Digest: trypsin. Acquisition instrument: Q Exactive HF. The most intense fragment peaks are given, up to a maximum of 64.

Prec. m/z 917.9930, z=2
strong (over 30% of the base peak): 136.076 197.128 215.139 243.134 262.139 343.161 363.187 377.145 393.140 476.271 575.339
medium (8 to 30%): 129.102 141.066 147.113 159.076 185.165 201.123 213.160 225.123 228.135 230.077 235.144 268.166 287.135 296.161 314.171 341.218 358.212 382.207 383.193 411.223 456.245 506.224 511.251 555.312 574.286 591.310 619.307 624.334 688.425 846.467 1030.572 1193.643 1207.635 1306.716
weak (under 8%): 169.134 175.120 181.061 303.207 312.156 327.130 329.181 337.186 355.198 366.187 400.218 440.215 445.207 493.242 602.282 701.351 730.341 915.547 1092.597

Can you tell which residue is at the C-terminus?
K, that is, lysine.

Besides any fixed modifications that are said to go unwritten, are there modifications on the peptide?
No modifications to list.

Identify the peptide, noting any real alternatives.
ELASQIYDNLIVLTDK, 99%

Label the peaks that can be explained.
215.139: a2 | 476.271: y4 | 575.339: y5 | 243.134: b2 | 363.187: y3 | 343.161: internal DNL | 262.139: y2 | 393.140: internal YDN | 136.076: imm. Y | 296.161: b3-H2O | 506.224: internal IYDN | 341.218: internal NLI | 1193.643: y10 | 230.077: internal DN | 225.123: b2-H2O | 688.425: y6 | 147.113: y1 | 159.076: internal AS | 456.245: internal DNLI | 314.171: b3 | 213.160: internal IV | 1306.716: y11 | 383.193: b4-H2O | 287.135: internal ASQ | 511.251: b5-H2O | 129.102: y1-H2O | 228.135: internal NL | 185.165: internal IV-CO | 141.066: internal AS-H2O | 624.334: b6-H2O | 1030.572: y9 | 400.218: internal LASQ | 329.181: internal SQI | 915.547: y8

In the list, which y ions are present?
y1, y2, y3, y4, y5, y6, y8, y9, y10 and y11.

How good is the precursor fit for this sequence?
Expected m/z 917.9935; deviation -0.5 ppm.